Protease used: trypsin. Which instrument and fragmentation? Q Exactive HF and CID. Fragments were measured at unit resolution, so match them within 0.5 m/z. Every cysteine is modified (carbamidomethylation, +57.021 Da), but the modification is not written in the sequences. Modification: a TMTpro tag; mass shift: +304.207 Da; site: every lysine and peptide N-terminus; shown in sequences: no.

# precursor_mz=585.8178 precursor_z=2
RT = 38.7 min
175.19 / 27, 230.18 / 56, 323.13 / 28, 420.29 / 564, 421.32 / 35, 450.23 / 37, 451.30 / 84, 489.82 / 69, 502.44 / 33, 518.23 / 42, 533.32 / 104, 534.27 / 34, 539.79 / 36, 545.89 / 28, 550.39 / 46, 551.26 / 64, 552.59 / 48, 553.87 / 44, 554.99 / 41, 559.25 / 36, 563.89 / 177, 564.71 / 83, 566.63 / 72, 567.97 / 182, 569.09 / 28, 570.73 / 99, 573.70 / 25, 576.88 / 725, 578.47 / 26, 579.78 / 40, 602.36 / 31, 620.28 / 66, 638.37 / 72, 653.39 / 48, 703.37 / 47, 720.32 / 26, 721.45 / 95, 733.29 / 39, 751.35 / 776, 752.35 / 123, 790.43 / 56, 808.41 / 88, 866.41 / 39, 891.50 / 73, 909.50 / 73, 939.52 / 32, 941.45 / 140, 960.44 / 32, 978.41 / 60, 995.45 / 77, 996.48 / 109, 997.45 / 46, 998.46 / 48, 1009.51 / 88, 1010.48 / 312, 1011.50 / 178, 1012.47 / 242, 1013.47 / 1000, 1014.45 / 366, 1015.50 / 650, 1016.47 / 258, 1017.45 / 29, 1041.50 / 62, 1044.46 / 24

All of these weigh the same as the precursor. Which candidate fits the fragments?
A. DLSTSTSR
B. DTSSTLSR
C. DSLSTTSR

Option A. Counting the matched b and y ions gives 12 for A, 5 for B and 8 for C.

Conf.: 99%
Ions assigned: 175.19 = y1; 450.23 = y4; 551.26 = y5; 638.37 = y6; 751.35 = y7; 420.29 = b1; 533.32 = b2; 721.45 = b4; 808.41 = b5; 909.50 = b6; 996.48 = b7; 733.29 = y7-18; 602.36 = b3-18; 703.37 = b4-18; 790.43 = b5-18; 891.50 = b6-18; 978.41 = b7-18; 576.88 = p-18^2; 421.32 = b1+i; 752.35 = y7+i; 997.45 = b7+i